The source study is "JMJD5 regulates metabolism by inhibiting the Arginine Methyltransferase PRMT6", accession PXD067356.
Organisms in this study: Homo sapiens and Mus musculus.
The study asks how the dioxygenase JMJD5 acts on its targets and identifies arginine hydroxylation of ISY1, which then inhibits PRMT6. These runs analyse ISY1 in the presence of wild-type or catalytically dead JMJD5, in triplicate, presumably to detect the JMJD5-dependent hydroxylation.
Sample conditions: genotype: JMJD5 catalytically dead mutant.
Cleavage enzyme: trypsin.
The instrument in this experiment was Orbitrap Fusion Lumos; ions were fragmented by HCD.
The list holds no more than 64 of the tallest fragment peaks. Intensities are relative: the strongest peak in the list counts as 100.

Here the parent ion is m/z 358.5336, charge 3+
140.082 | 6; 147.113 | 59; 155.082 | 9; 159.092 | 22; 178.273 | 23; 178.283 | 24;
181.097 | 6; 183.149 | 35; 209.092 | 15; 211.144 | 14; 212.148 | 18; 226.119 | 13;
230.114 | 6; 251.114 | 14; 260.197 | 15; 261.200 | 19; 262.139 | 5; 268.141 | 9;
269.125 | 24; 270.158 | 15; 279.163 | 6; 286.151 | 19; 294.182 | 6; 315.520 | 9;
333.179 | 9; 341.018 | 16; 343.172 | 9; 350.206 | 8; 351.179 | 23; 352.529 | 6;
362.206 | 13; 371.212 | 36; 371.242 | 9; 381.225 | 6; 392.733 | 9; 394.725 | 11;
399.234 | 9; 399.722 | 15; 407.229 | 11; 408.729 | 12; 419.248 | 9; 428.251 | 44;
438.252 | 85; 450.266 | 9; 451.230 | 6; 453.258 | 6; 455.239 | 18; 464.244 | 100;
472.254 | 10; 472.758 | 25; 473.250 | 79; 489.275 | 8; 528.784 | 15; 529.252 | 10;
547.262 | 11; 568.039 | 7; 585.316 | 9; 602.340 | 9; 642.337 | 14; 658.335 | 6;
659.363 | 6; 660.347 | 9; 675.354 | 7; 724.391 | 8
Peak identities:
y1 147.113
y2 262.139
y3 333.179
y4 489.275
y5 675.354
y6++ 394.725
y7+++ 315.520
b2 286.151
b3 399.234
b4 585.316
b5++ 371.212
b7++ 464.244
y4-NH3 472.254
y5-NH3 658.335
b2-H2O 268.141
b2-NH3 269.125
b3-H2O 381.225
b5-NH3 724.391
b5-H2O++ 362.206
b7-H2O++ 455.239
a3 371.242
precursor-H2O+++ 352.529
RAD internal 343.172
WRAD internal 529.252
W immonium 159.092
Proposed sequence: ERLWRADK (0.99)
Modified residues: none | Elemental formula: C47H76N16O13 | Theoretical neutral mass: 1072.5778 Da | Error: +1.1 ppm | Matched intensity: 39% | Bonds covered: 7 of 7 | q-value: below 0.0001 | Measured neutral mass: 1072.579 Da | Residues whose order the peaks leave open: none